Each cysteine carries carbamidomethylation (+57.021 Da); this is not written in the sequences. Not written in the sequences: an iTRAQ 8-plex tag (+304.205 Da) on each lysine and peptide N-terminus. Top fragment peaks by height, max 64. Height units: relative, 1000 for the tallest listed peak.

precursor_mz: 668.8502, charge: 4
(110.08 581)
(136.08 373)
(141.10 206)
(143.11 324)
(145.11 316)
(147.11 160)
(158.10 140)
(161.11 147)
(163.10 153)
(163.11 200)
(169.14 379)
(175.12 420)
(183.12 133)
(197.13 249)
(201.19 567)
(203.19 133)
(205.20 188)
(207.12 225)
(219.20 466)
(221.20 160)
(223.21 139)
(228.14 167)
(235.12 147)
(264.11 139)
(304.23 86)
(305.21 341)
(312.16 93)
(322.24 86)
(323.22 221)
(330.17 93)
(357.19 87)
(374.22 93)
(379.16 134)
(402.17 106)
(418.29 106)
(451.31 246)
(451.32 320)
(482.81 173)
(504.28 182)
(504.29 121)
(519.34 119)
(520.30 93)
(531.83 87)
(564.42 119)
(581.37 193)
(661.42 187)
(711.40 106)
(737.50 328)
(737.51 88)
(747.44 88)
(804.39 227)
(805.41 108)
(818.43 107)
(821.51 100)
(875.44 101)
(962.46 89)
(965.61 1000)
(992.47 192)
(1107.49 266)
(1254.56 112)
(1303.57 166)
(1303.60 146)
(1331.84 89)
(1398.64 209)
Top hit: KIDPVLGSFDSTHYVTER [confident]
Mods: only the fixed ones | Chemical formula: C106[13C]14H190N30[15N]2O36 | Mass error: -26.7 ppm | Intensity explained: 22% | Bond coverage: 10 of 17 | Taxon: Arachis hypogaea | Precursor neutral mass: 2671.372 Da | Residues whose order the peaks leave open: I2-D3, P4-V5, S11-T12, H13-Y14, V15-R18
Peaks accounted for:
  305.21 intact tag
  504.28 y4
  581.37 b5++
  737.51 b1
  804.39 y6
  965.61 b3
  992.47 y8
  1107.49 y9
  1254.56 y10
  1331.84 b7
  1398.64 y12

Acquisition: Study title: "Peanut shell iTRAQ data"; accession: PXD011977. Taxon: Arachis hypogaea. The sample: run type: fraction series; material: shell; extract: high-pH reversed-phase peptide fraction; itraq channels: mixed treatment conditions. Protein digestion was performed with trypsin. The data come from TripleTOF 5600.